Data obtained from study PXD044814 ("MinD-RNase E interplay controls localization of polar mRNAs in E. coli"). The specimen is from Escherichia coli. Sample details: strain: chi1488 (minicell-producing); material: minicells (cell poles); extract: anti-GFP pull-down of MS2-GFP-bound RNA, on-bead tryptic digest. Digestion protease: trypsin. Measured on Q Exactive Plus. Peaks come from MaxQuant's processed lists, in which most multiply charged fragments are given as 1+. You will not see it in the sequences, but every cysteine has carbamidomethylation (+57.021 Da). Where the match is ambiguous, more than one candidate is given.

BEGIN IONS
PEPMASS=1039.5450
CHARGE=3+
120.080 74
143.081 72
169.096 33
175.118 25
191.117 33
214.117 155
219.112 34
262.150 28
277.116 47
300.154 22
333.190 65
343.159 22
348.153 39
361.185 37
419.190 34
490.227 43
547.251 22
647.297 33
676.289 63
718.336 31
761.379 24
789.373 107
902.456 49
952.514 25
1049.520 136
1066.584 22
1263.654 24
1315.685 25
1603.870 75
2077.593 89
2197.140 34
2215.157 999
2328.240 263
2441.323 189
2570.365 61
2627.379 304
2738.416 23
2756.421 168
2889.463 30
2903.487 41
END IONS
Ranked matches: {"AAAFEGELIPASQIDRLATLPTYEEAIAR": "good, 90%"}
Elemental formula: C139H222N36O45
Calculated mass: 3115.6190 Da
Precursor mass error: -1.9 ppm
Matched intensity: 92%
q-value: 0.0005
Protein: Large ribosomal subunit protein uL10 (rplJ, P0A7J5)
Protein's organism: Escherichia coli
Observed mass: 3115.613 Da
Fragment matches:
2215.157 → y20
2627.379 → y24
2328.240 → y21
2441.323 → y22
2756.421 → y25
214.117 → b3
1049.520 → y9
789.373 → b8
1603.870 → y14
120.080 → imm F
143.081 → b2
333.190 → a4
676.289 → b7
2570.365 → y23
902.456 → b9
277.116 → int. FE
490.227 → b5
2903.487 → y26
348.153 → int. AFE
361.185 → b4
419.190 → int. AAFE
219.112 → int. AF
2197.140 → y20-H2O
169.096 → int. PA
191.117 → int. AF-CO
175.118 → y1
1263.654 → y11
761.379 → a8
2738.416 → y25-H2O
547.251 → b6
300.154 → int. GEL